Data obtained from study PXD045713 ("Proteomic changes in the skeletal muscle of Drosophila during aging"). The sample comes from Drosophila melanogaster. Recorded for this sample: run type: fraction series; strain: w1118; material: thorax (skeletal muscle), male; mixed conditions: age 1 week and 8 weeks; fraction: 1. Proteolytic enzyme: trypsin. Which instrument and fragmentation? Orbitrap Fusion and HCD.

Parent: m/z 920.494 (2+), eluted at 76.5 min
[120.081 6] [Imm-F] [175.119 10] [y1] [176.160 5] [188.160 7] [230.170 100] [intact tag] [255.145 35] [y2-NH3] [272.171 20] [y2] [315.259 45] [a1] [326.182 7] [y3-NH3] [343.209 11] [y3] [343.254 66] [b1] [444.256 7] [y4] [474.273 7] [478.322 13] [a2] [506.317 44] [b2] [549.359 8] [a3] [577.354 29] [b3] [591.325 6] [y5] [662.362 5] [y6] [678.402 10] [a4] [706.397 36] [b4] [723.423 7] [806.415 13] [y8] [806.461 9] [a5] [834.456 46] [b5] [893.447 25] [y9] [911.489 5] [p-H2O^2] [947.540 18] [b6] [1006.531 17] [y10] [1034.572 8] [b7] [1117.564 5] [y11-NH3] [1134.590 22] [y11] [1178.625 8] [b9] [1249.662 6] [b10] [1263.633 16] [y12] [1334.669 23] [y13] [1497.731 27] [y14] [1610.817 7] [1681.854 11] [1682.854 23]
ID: [TMT6plex]-LYAEQLSGSAFTAPR (confidence 0.99)
Chemical formula: C80[13C]4H131N20[15N]O25; Explained intensity: 91%; Taxon: Drosophila melanogaster